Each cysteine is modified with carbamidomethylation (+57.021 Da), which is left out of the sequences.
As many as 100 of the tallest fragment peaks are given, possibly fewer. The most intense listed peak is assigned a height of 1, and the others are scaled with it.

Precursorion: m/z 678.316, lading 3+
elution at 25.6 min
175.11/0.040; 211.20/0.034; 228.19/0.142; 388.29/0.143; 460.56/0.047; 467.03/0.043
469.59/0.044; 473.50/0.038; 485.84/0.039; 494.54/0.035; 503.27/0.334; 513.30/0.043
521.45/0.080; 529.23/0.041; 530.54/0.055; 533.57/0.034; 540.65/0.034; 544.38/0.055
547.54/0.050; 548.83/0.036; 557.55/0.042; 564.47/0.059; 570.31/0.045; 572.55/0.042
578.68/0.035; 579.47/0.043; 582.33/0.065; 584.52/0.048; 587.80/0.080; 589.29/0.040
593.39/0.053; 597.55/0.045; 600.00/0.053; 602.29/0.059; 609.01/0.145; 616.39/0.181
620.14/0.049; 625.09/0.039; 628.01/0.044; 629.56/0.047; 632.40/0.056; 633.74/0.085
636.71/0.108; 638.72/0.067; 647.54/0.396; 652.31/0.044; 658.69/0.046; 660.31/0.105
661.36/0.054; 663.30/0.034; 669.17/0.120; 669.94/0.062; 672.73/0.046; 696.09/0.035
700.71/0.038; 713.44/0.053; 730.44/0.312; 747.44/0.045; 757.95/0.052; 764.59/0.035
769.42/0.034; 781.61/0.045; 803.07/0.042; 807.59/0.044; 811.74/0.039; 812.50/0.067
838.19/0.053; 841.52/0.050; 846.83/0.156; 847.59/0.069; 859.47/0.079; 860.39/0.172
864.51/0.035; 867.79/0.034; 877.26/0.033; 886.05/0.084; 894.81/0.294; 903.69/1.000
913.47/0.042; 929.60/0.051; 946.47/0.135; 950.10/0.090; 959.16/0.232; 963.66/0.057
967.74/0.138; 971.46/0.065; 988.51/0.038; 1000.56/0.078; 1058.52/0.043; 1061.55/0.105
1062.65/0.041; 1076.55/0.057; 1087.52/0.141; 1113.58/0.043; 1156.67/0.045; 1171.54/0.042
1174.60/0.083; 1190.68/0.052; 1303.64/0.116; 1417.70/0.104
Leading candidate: VQLARDECDSENLDAAAR
Reliability: 0.99
Modifications: only the fixed ones | Calculated mass: 2031.9280 Da | Cleavages seen: 12 of 17 | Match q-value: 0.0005 | Observed mass: 2031.926 Da | Order taken from the database: A4-E7
Ion assignments:
903.69 → y16++
503.27 → y5+
730.44 → y7+
616.39 → y6+
846.83 → y15++
388.29 → y4+
228.19 → b2+
1087.52 → b9+
967.74 → y17++
946.47 → y9+
1303.64 → b11+
1061.55 → y10+
1417.70 → b12+
1174.60 → b10+
587.80 → b10++
859.47 → y8+
812.50 → b7+
544.38 → b9++
713.44 → y7-NH3+
652.31 → b11++
1062.65 → y10+ iso1
175.11 → y1+
211.20 → b2-NH3+

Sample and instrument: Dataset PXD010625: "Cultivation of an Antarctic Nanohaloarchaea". Conditions of this sample: run type: fraction series; organism: Candidatus Nanohaloarchaeum antarcticus with Halorubrum lacusprofundi (enrichment co-culture); material: cells (whole cell protein extract); extract: SDS-PAGE gel slice, in-gel trypsin digest; fraction: gel slice 175-315 kDa. Peptides were produced with trypsin as the protease. Data acquired on Orbitrap Fusion Lumos. Fragment m/z values are accurate only to about 0.5.